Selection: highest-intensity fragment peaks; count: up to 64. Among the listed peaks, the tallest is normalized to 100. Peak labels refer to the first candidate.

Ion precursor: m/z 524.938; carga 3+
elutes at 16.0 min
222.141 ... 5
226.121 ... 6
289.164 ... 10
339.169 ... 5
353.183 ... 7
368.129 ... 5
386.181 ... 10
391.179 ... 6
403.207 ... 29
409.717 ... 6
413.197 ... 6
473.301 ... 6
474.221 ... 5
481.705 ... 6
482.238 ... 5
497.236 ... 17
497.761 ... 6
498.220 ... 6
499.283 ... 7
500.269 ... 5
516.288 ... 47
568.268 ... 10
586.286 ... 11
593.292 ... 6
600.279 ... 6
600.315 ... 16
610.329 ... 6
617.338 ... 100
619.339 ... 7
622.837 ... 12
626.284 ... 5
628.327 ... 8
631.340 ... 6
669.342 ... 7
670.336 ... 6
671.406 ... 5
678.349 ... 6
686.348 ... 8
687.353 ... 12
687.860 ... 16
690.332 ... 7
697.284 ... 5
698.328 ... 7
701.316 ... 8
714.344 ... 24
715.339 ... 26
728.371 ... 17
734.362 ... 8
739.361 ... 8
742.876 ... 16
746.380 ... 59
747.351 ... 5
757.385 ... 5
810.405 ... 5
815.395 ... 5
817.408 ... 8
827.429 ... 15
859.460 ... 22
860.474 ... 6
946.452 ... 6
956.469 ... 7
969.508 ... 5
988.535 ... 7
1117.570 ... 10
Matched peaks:
289.164 → y2
403.207 → y3
516.288 → y4
617.338 → y5
746.380 → y6
859.460 → y7
622.837 → y10 2+
687.353 → y11 2+
586.286 → b5
714.344 → b6
827.429 → b7
956.469 → b8
386.181 → y3-NH3
600.315 → y5-NH3
728.371 → y6-H2O
969.508 → y8-H2O
678.349 → y11-H2O 2+
742.876 → y12-NH3 2+
568.268 → b5-H2O
810.405 → b7-NH3
686.348 → a6
687.860 → y11 2+ iso1
Proposed peptides:
  AQEKEQLETLNNR	99%
PTMs: none
Molecular formula: C64H109N21O25
Monoisotopic mass: 1571.7903 Da
Order taken from the database: A1-Q2, K4-E5, N12-R13

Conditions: The sample comes from Adineta vaga. The sample: material: whole animal soluble protein extract. The peptides result from digestion with trypsin. Recorded on timsTOF Pro.